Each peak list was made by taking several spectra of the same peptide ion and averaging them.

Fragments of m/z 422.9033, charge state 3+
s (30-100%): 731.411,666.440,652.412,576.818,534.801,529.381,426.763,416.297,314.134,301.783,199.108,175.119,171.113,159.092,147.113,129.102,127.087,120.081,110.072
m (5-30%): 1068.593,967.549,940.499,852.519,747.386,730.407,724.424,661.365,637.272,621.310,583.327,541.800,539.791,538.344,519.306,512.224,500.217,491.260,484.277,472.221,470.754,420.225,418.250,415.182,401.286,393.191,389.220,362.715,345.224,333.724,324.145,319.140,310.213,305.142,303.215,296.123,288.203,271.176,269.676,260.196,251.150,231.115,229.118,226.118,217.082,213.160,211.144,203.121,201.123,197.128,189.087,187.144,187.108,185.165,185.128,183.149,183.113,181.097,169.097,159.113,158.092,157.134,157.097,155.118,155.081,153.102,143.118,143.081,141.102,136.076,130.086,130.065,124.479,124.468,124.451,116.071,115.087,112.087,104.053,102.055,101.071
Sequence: TPTDWHLLRK, 99%
PTMs: none
Molecular formula: C58H91N17O15
Intensity explained: 45%
Bond coverage: 9 of 9
Protein: Universal stress protein E (uspE, P0AAC0)
Residues: 128-137
Species: Escherichia coli
What each peak is:
ion	m/z
y4	529.381
a2	171.113
imm(H)	110.072
imm(W)	159.092
y8(2+)	534.801
y5	666.440
y3	416.297
y6(2+)	426.763
y1-H2O	129.102
int(PTD)	314.134
y1	147.113
b2	199.108
y9(3+)	389.220
y5(2+)	333.724
y9(2+)	583.327
y6	852.519
y1-NH3	130.086
y7(2+)	484.277
int(PTDW)	500.217
int(PTD-H2O)	296.123
y7	967.549
y2	303.215
imm(R-NH3)	112.087
y6-NH3(2+)	418.250
b2-H2O	181.097
int(PTDWH)	637.272
y8	1068.593
b4	415.182

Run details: This one is from Escherichia coli. Precursor fragmentation: HCD.